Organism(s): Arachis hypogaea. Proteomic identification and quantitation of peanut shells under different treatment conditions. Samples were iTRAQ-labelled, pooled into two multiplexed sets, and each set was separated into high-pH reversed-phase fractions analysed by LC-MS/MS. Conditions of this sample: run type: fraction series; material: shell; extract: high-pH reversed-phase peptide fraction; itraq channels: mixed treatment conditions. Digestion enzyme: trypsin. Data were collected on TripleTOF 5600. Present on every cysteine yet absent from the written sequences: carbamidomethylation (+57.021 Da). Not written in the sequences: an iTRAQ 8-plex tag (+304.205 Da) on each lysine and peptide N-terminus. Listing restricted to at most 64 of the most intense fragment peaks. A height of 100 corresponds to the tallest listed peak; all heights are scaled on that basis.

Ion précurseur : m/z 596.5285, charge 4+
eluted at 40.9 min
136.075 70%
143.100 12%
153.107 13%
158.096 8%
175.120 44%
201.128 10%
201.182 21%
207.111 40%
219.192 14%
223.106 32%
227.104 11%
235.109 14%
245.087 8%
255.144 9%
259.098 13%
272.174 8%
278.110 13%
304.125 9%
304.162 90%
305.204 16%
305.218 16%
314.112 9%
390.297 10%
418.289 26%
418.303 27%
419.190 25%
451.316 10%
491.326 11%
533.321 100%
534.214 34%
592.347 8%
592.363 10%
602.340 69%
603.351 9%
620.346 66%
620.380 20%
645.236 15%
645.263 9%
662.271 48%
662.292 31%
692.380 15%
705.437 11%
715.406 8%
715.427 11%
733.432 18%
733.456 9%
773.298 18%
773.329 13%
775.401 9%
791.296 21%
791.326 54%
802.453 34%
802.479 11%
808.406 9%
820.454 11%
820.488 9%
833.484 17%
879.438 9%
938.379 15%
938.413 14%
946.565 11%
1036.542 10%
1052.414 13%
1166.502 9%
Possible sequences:
1. LDSLSFSYNNFEQDDER (prob. 0.99)
Modified residues: only the fixed ones; Monoisotopic mass: 2382.0919 Da; Share of listed intensity explained: 63%; Cleavages seen: 13 of 16; Order taken from the database: F6-N9
Fragment ions:
136.075 70% Y immonium
143.100 12% ?
153.107 13% ?
158.096 8% ?
175.120 44% y1+
201.128 10% ?
201.182 21% ?
207.111 40% int. SF-CO
219.192 14% ?
223.106 32% ?
227.104 11% ?
235.109 14% int. SF
245.087 8% ?
255.144 9% ?
259.098 13% y4-NH3++
272.174 8% ?
278.110 13% ?
304.125 9% ?
304.162 90% y2+
305.204 16% ?
305.218 16% ?
314.112 9% ?
390.297 10% a1+
418.289 26% ?
418.303 27% b1+
419.190 25% y3+
451.316 10% ?
491.326 11% ?
533.321 100% b2+
534.214 34% y4+
592.347 8% ?
592.363 10% a3+
602.340 69% b3-H2O+
603.351 9% ?
620.346 66% b3+
620.380 20% ?
645.236 15% y5-NH3+
645.263 9% ?
662.271 48% y5+
662.292 31% ?
692.380 15% ?
705.437 11% ?
715.406 8% ?
715.427 11% b4-H2O+
733.432 18% b4+
733.456 9% ?
773.298 18% y6-H2O+
773.329 13% y12-H2O++
775.401 9% ?
791.296 21% ?
791.326 54% y6+
802.453 34% b5-H2O+
802.479 11% ?
808.406 9% ?
820.454 11% ?
820.488 9% b5+
833.484 17% ?
879.438 9% ?
938.379 15% y7+
938.413 14% ?
946.565 11% ?
1036.542 10% b7-H2O+
1052.414 13% y8+
1166.502 9% ?